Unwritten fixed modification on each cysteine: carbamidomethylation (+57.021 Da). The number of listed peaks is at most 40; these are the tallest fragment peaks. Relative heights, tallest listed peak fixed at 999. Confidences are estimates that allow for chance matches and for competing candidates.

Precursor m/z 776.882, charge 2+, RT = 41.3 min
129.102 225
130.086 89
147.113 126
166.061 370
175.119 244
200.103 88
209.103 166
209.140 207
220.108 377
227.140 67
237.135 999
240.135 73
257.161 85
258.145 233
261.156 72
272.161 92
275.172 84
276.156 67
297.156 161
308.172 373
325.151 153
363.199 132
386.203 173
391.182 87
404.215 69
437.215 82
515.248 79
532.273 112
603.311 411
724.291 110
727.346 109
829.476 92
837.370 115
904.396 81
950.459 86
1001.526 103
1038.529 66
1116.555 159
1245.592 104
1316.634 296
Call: VHAEN[+0.9840]GDLIAQEQK [0.99]
Modified residues: deamidation on N5
Calculated monoisotopic mass: 1551.7529 Da
Explained intensity: 70%
Bond coverage: 12 of 13
Protein match: Dihydropyrimidinase-related protein 1 (CRMP1, Q14194)
Residues: 197-210
Ions assigned:
129.102 225 y(1)-H2O
130.086 89 y(1)-NH3
147.113 126 y(1)
166.061 370 unassigned
175.119 244 unassigned
200.103 88 int AQ
209.103 166 int HA
209.140 207 a(2)
220.108 377 unassigned
227.140 67 unassigned
237.135 999 b(2)
240.135 73 unassigned
257.161 85 y(2)-H2O
258.145 233 y(2)-NH3
261.156 72 unassigned
272.161 92 unassigned
275.172 84 y(2)
276.156 67 unassigned
297.156 161 unassigned
308.172 373 b(3)
325.151 153 unassigned
363.199 132 unassigned
386.203 173 y(3)-H2O
391.182 87 unassigned
404.215 69 y(3)
437.215 82 b(4)
515.248 79 y(4)-NH3
532.273 112 y(4)
603.311 411 y(5)
724.291 110 b(7)
727.346 109 y(13)(2+)
829.476 92 y(7)
837.370 115 b(8)
904.396 81 unassigned
950.459 86 b(9)
1001.526 103 y(9)
1038.529 66 unassigned
1116.555 159 y(10)
1245.592 104 y(11)
1316.634 296 y(12)

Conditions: In terms of species, the sample is from Homo sapiens. Sample details: clinical group: histologically normal; time: fetal; material: brain; extract: basic reversed-phase peptide fractionation; method: basic reversed-phase fractionation, LTQ Orbitrap Elite; fraction: 03. The experiment used HCD for fragmentation.